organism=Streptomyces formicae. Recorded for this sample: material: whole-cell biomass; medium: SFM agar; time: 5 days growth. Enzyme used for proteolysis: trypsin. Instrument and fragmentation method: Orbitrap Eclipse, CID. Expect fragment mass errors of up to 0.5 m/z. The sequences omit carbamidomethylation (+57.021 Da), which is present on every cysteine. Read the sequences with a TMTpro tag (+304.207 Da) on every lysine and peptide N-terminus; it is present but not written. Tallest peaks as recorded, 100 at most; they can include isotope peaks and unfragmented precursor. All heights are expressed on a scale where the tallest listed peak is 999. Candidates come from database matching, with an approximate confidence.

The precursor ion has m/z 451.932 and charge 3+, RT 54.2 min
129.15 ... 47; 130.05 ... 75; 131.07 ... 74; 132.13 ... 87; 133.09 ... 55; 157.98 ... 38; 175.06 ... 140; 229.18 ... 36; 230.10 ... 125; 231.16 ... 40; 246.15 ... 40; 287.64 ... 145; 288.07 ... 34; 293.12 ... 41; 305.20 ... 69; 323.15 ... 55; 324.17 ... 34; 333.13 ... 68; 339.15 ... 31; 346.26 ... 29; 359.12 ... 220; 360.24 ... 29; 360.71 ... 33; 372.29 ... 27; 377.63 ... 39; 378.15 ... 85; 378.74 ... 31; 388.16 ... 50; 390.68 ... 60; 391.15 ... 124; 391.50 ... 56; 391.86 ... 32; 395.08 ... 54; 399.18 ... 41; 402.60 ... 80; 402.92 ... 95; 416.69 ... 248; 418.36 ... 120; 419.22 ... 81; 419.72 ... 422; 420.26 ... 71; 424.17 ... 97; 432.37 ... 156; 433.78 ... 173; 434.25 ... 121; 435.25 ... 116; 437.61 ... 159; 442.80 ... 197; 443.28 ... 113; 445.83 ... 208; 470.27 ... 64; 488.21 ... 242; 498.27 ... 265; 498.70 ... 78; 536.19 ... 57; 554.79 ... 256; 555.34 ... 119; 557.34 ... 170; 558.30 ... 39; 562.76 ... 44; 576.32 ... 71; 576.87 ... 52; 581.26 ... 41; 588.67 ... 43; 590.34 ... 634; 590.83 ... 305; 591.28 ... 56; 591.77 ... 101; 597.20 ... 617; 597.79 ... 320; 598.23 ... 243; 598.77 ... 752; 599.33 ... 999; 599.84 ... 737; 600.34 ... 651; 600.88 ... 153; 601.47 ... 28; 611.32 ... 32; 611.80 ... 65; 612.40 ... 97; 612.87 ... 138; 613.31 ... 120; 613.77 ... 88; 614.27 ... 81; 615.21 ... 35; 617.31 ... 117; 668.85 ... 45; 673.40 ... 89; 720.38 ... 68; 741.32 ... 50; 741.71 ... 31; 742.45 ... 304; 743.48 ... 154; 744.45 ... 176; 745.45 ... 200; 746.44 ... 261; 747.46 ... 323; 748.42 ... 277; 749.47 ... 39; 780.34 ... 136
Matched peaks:
  175.06 y1
  246.15 y2
  359.12 y3
  360.24 y3 iso1
  418.36 b1
  433.78 b4++
  488.21 y4
  498.27 b5++
  554.79 b6++
  557.34 b2-NH3
  558.30 b2-NH3 iso1
  590.34 b7++
  617.31 y5
  780.34 y6
Best hit: LRYEELAR [secure, 99%]
Theoretical neutral mass: 1352.7737 Da
Bonds covered: 7 of 7
Protein: Transcriptional regulator, TetR family (KY5_4206c, A0A291QCM2)